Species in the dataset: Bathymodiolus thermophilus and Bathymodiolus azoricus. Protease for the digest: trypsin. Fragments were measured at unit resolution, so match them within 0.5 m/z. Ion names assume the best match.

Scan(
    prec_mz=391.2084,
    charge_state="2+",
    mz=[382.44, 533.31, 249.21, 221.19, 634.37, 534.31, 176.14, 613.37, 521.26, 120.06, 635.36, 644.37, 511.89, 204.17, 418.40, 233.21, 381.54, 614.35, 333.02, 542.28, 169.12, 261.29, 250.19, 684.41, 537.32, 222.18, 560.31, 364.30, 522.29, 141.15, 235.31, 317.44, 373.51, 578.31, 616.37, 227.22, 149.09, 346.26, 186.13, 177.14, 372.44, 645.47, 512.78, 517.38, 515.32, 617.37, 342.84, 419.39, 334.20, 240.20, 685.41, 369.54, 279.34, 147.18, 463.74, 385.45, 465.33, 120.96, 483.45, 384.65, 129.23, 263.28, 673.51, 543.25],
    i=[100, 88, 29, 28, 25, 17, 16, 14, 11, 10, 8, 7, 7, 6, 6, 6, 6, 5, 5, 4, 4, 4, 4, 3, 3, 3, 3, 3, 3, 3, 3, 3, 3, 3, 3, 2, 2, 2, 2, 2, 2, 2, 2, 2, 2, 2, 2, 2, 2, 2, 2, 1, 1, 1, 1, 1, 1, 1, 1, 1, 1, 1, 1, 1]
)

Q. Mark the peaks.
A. {"186.13": "y2-H2O", "204.17": "y2", "221.19": "a2", "249.21": "b2", "346.26": "b3-H2O", "364.30": "b3", "382.44": "prec-H2O^2", "418.40": "y4", "419.39": "y4+i", "533.31": "y5", "534.31": "y5+i", "560.31": "b5-H2O", "578.31": "b5", "616.37": "y6-H2O", "634.37": "y6", "635.36": "b6"}

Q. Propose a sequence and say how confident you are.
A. FTDTIGK
Posterior probability: 0.99
Lower-ranked matches: none close

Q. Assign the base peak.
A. The signal at m/z 382.44 is annotated prec-H2O^2: the whole peptide after loss of water.

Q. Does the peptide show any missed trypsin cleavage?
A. There are none.

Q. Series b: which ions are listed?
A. b2, b3, b5 and b6.

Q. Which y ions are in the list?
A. y2, y4, y5 and y6.